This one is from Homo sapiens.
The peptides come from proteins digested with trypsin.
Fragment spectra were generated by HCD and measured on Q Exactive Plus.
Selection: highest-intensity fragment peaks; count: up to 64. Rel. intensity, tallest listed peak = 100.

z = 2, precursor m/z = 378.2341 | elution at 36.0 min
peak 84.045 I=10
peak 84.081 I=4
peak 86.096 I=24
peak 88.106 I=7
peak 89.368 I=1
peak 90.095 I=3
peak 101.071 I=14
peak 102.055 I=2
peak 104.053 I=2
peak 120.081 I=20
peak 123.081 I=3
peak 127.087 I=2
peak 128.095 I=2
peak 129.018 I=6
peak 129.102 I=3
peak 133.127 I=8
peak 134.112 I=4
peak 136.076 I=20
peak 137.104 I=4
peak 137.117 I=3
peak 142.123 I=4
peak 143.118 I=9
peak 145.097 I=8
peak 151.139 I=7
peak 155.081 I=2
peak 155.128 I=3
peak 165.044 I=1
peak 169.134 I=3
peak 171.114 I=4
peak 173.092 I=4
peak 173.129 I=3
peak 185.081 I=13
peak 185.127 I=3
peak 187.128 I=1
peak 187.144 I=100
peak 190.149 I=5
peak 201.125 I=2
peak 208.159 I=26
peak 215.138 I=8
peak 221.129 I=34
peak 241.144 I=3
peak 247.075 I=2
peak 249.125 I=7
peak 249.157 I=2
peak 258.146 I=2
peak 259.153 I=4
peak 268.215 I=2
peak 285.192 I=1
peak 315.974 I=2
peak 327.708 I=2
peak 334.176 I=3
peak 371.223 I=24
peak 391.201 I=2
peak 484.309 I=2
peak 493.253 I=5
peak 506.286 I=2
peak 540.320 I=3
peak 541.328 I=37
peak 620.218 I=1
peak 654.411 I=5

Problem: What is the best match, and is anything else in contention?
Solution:
#1 TLGLYGK[Label:2H(4)] (very likely, 90%)
#2 TLGIYGK[Label:2H(4)] (long shot, 5%)

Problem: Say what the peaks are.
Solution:
  151.139 y1 +K[Label:2H(4)]
  208.159 y2 +G
  371.223 y3 +Y
  484.309 y4 +L
  541.328 y5 +G
  654.411 y6 +L
  327.708 y6++
  215.138 b2 +TL
  133.127 y1-H2O
  134.112 y1-NH3
  190.149 y2-H2O
  187.144 a2
  143.118 internal LG-CO
  171.114 internal LG
  334.176 internal GLY
  391.201 internal GLYG
  86.096 imm L/I
  136.076 imm Y

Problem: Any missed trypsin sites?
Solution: Zero.